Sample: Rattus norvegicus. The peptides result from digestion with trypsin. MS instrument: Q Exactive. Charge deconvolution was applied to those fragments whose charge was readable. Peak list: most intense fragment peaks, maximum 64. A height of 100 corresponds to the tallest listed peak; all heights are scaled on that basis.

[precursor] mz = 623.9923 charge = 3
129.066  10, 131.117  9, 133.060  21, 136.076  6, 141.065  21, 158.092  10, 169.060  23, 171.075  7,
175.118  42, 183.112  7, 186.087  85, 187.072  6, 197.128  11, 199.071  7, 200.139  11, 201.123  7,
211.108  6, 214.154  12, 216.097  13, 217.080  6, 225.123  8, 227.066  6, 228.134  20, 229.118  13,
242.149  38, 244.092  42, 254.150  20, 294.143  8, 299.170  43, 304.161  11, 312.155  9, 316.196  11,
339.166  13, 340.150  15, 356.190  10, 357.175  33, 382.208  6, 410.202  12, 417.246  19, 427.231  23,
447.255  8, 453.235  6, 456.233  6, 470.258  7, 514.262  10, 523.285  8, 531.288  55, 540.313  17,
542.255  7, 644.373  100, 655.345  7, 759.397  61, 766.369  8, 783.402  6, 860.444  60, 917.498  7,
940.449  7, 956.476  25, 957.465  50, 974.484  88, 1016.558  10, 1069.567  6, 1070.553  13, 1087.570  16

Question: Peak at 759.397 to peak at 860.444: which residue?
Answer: Here the gap is 101.047, a match for threonine (T) with its residue mass of 101.048.

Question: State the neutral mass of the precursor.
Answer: 1868.955 Da, found by subtracting 1.00728 from the m/z and multiplying the difference by 3.

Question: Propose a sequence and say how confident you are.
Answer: ANLQIDQINTDLNLER
Chance of being right: 99%

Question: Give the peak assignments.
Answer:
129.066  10 [unknown], 131.117  9 [unknown], 133.060  21 [unknown], 136.076  6 [unknown], 141.065  21 [unknown], 158.092  10 [a2], 169.060  23 [b2-NH3], 171.075  7 [unknown],
175.118  42 [y1], 183.112  7 [unknown], 186.087  85 [b2], 187.072  6 [unknown], 197.128  11 [unknown], 199.071  7 [int(TD-H2O)], 200.139  11 [int(NL-CO)], 201.123  7 [int(ID-CO)],
211.108  6 [unknown], 214.154  12 [int(LQ-CO)], 216.097  13 [int(NT)], 217.080  6 [int(TD)], 225.123  8 [unknown], 227.066  6 [unknown], 228.134  20 [int(NL)], 229.118  13 [int(ID)],
242.149  38 [int(LQ)], 244.092  42 [int(DQ)], 254.150  20 [unknown], 294.143  8 [unknown], 299.170  43 [b3], 304.161  11 [y2], 312.155  9 [unknown], 316.196  11 [unknown],
339.166  13 [unknown], 340.150  15 [unknown], 356.190  10 [int(NLQ)], 357.175  33 [int(QID)], 382.208  6 [unknown], 410.202  12 [b4-NH3], 417.246  19 [y3], 427.231  23 [b4],
447.255  8 [unknown], 453.235  6 [unknown], 456.233  6 [unknown], 470.258  7 [int(LQID)], 514.262  10 [y4-NH3], 523.285  8 [b5-NH3], 531.288  55 [y4], 540.313  17 [b5],
542.255  7 [unknown], 644.373  100 [y5], 655.345  7 [b6], 759.397  61 [y6], 766.369  8 [b7-NH3], 783.402  6 [b7], 860.444  60 [y7], 917.498  7 [unknown],
940.449  7 [unknown], 956.476  25 [y8-H2O], 957.465  50 [y8-NH3], 974.484  88 [y8], 1016.558  10 [unknown], 1069.567  6 [y9-H2O], 1070.553  13 [y9-NH3], 1087.570  16 [y9]